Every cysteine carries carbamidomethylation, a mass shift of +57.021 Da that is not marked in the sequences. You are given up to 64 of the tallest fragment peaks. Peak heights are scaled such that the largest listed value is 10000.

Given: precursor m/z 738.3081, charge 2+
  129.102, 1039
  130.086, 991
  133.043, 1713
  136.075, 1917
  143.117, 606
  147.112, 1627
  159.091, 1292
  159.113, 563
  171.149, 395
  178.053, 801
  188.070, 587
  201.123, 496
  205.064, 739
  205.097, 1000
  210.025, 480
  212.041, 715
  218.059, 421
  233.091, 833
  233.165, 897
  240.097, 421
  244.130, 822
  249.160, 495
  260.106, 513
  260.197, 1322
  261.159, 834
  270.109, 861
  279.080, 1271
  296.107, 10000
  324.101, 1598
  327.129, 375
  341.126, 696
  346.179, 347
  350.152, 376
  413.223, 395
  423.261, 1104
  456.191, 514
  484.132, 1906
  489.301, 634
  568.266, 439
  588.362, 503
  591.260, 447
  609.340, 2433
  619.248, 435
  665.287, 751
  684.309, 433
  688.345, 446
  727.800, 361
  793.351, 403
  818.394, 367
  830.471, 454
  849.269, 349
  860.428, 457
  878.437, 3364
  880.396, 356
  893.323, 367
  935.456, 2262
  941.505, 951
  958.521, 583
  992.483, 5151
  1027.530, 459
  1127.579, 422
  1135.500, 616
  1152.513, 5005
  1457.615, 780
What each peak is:
y1-H2O: 129.102
y1-NH3: 130.086
a1: 133.043
imm. Y: 136.075
y1: 147.112
imm. W: 159.091
int CG: 218.059
y2: 260.197
int PGD: 270.109
a2: 296.107
b2: 324.101
int GPGD: 327.129
int WY: 350.152
y3: 423.261
int PGDW: 456.191
b3: 484.132
y4: 609.340
int PGDWY: 619.248
b8-H2O: 849.269
y7-H2O: 860.428
y7: 878.437
y8: 935.456
y9: 992.483
y10: 1152.513
Candidates, best first:
- CYCGGPGDWYLK, 0.99
Modified residues: only the fixed ones
Calculated monoisotopic mass: 1474.6010 Da
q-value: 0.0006
Measured neutral mass: 1474.602 Da
Order taken from the database: C1-Y2, P6-D8

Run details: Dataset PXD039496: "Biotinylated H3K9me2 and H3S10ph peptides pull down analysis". Origin (species): Mus musculus. Recorded for this sample: strain: EGFP-SSC cell line; material: spermatogonial stem cell lysate; treatment: H3K9me2 peptide bait; time: 48 h differentiation co-culture; extract: biotin-streptavidin peptide pull-down, on-bead digest. The enzyme used for digestion was trypsin. MS instrument: Orbitrap Fusion Lumos. Multiply charged fragments may be listed at their singly charged m/z, since the data were charge-deconvoluted.